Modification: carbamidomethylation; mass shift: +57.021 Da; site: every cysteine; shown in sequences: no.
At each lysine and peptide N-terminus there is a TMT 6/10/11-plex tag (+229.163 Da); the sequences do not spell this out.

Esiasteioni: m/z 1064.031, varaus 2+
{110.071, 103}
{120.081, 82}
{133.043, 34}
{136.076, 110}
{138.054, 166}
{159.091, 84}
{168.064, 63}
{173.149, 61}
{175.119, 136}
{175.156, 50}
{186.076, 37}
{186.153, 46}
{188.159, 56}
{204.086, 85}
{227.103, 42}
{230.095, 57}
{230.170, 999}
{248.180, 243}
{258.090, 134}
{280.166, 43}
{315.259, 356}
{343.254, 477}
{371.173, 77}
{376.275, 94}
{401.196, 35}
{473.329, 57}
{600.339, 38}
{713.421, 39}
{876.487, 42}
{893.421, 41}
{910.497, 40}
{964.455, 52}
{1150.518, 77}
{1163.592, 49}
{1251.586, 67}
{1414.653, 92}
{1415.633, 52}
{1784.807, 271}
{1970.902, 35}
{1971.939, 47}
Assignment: LPCLYTGEITTACWGR
Confidence: highly likely, 90%
Mods: only the fixed ones
Share of listed intensity explained: 69%
Cleavages seen: 7 of 15
From protein: Hepatitis A virus cellular receptor 1 (MGC137099, Q2KII3)
Order taken from the database: P2-C3, G7-E8, I9-G15
Assignments: 175.119: y1, 964.455: y8, 1150.518: y10, 1251.586: y11, 1414.653: y12, 1784.807: y15, 343.254: b1, 600.339: b3, 713.421: b4, 876.487: b5, 1163.592: b8, 401.196: y3-NH3, 315.259: a1, 230.095: internal PC-CO, 258.090: internal PC, 371.173: internal PCL, 133.043: C(cam) immonium, 136.076: Y immonium, 159.091: W immonium, 230.170: cleaved tag

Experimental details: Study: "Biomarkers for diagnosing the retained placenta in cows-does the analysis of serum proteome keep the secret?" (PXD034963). This one is from Bos taurus. Sample details: material: serum; time: 12-24 h after calving; mixed groups: retained placenta and physiologic puerperium samples plus pooled internal standard. Digested with trypsin. Instrument: Q Exactive.